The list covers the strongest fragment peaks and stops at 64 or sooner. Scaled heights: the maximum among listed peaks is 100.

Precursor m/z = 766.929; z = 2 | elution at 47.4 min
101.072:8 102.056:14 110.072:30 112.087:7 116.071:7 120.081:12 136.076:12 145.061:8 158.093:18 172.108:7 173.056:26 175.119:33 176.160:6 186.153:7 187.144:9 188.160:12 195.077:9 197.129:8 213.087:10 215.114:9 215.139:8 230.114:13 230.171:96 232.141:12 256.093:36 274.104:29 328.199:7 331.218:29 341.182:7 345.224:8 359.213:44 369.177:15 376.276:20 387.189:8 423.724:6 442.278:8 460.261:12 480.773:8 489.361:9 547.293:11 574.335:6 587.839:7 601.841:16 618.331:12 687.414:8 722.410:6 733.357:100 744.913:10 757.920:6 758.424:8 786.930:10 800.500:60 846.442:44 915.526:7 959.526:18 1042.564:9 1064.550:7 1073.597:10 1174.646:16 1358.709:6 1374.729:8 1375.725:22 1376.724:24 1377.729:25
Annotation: 101.072 (Imm-Q); 102.056 (Imm-E); 112.087 (Imm-R-NH3); 158.093 (y1-NH3); 175.119 (y1); 187.144 (internal LT-CO); 197.129 (internal LT-H2O); 215.114 (y2-NH3); 215.139 (internal LT); 230.114 (internal TQ); 230.171 (cleaved tag); 232.141 (y2); 256.093 (internal SAD-H2O); 274.104 (internal SAD); 328.199 (y3-NH3); 331.218 (a1); 345.224 (y3); 359.213 (b1); 387.189 (internal SADI); 460.261 (b2); 547.293 (b3); 574.335 (y5); 618.331 (b4); 687.414 (y6); 733.357 (b5); 757.920 (p-H2O++); 758.424 (p-H2O++ isotope); 800.500 (y7); 846.442 (b6); 915.526 (y8); 959.526 (b7); 1042.564 (b8-H2O); 1073.597 (y10); 1174.646 (y11)
Hits:
* (tmt)-ETSADILTQIGR - 0.99
Mods: a TMT 6/10/11-plex tag on the N-terminus | Chemical formula: C62[13C]4H114N17[15N]O23 | Calculated monoisotopic mass: 1531.8409 Da | Bonds covered: 10 of 11 | Observed mass: 1531.843 Da | Order taken from the database: T8-Q9

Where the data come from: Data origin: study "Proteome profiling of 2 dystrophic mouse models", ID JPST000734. The sample comes from Mus musculus. Recorded for this sample: strain: C57BL/6 background; material: tibialis anterior muscle; health: mixed: healthy and Duchenne muscular dystrophy models; multiplexed genotypes: wild type, mdx, mdx52 (3 mice each); fraction: IEF fraction 32. Digestion: trypsin. Which instrument and fragmentation? Q Exactive and HCD.